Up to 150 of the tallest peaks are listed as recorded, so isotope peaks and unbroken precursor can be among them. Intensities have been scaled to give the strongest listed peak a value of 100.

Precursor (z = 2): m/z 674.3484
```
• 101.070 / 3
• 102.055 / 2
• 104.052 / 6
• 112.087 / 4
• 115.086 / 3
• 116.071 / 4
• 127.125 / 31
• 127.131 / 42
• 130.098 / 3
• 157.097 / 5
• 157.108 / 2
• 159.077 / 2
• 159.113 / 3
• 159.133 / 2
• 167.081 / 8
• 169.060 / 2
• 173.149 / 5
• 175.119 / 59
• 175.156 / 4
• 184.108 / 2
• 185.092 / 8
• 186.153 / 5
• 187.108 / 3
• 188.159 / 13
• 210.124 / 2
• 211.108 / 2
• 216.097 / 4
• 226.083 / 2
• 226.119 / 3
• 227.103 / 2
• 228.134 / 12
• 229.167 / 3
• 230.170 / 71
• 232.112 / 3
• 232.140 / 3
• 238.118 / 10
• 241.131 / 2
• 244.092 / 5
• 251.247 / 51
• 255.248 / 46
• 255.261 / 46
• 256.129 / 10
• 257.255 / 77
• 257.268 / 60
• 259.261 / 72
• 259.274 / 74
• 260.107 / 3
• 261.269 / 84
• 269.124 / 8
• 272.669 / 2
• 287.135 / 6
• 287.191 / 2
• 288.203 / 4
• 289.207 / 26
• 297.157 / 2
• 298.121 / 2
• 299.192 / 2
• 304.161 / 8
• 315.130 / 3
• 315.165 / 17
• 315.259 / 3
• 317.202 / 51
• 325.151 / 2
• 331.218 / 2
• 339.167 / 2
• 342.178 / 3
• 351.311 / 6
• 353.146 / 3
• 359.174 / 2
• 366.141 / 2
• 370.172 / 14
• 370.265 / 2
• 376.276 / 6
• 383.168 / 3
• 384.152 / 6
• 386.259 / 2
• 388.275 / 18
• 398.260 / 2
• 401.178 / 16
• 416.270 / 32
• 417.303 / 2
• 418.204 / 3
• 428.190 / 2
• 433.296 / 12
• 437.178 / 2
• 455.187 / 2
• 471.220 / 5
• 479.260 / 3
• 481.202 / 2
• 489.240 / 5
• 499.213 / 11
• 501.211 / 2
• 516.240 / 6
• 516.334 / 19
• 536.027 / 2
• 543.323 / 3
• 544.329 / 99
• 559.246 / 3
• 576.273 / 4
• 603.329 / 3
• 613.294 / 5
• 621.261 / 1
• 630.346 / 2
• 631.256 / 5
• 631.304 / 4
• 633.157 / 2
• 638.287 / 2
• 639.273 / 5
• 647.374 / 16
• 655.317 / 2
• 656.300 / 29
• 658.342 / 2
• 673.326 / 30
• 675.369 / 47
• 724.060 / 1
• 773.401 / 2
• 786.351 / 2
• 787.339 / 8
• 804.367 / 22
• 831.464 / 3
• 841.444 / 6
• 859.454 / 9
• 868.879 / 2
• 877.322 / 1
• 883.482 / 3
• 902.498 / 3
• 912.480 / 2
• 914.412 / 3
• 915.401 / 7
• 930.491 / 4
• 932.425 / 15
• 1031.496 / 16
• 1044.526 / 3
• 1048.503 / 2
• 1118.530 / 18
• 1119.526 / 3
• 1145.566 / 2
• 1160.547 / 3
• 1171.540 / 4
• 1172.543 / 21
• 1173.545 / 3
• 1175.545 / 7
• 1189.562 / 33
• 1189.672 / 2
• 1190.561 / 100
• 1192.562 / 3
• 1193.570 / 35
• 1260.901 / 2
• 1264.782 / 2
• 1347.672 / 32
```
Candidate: (+229.16)-SVQMPSANER [very strong, 99%]
PTMs: a TMT 6/10/11-plex tag on the N-terminus | Formula: C52[13C]4H95N16[15N]O19S | Explained intensity: 38% | Bond coverage: 8 of 9 | Taxon: Mytilus galloprovincialis | Order not shown by the fragments: M4-P5
Fragment ions: [(175.119, "y1"), (304.161, "y2"), (418.204, "y3"), (489.240, "y4"), (576.273, "y5"), (804.367, "y7"), (932.425, "y8"), (1031.496, "y9"), (317.202, "b1"), (416.270, "b2"), (544.329, "b3"), (859.454, "b6"), (930.491, "b7"), (1044.526, "b8"), (157.108, "y1-H2O"), (287.135, "y2-NH3"), (401.178, "y3-NH3"), (559.246, "y5-NH3"), (655.317, "y6-H2O"), (656.300, "y6-NH3"), (786.351, "y7-H2O"), (787.339, "y7-NH3"), (914.412, "y8-H2O"), (915.401, "y8-NH3"), (398.260, "b2-H2O"), (658.342, "b4-NH3"), (841.444, "b6-H2O"), (912.480, "b7-H2O"), (289.207, "a1"), (388.275, "a2"), (516.334, "a3"), (831.464, "a6"), (902.498, "a7"), (238.118, "int PSA-H2O"), (256.129, "int PSA"), (315.130, "int ANE"), (359.174, "int VQM"), (370.172, "int PSAN"), (499.213, "int PSANE"), (101.070, "immonium Q"), (102.055, "immonium E"), (104.052, "immonium M"), (112.087, "immonium R-NH3"), (230.170, "whole tag"), (127.125, "reporter ion"), (127.131, "reporter ion")]

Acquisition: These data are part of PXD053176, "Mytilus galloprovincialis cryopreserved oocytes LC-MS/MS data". Species: Mytilus galloprovincialis. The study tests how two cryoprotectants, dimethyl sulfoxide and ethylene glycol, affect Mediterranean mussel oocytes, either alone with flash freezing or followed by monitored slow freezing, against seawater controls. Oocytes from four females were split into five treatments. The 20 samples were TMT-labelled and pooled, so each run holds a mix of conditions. Sample details: material: oocytes; multiplexed conditions: seawater control, DMSO 1.5 M, ethylene glycol 1.5 M, each cryoprotectant with flash freezing or monitored slow freezing; fraction: 3. Cleavage enzyme: trypsin. Instrument for these spectra: LTQ Orbitrap Elite.